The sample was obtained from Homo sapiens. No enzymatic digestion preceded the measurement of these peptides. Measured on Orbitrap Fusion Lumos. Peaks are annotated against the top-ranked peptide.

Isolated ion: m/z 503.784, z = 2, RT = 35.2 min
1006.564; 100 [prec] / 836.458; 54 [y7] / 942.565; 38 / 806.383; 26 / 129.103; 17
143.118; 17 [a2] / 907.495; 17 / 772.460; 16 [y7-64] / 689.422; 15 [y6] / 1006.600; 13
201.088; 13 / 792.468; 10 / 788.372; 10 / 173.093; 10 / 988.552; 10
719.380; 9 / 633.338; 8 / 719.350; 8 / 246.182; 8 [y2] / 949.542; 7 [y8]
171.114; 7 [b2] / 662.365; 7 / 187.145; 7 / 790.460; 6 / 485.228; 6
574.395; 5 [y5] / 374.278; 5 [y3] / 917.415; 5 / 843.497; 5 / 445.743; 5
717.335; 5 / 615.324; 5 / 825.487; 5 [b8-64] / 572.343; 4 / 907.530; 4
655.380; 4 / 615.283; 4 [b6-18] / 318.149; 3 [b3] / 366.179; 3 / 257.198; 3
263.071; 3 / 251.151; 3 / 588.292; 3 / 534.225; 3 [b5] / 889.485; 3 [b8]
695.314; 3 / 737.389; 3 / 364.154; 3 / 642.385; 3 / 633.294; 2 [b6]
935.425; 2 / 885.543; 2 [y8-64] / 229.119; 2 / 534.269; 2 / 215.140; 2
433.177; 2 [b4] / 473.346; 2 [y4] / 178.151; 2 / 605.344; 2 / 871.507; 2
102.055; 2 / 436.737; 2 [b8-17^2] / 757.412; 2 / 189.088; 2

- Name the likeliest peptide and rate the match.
  1. GLM(ox)DTVKKV, almost certain, 99%

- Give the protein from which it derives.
  Glucocorticoid modulatory element-binding protein 1 (GMEB1, Q9Y692), residues 312 to 320.

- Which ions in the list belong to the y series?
  y2, y3, y4, y5, y6, y7 and y8.

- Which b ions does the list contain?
  b2, b3, b4, b5, b6 and b8.

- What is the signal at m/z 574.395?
  The peak at m/z 574.395 is the ion y5, which here means the last 5 residues (TVKKV), charge 1+.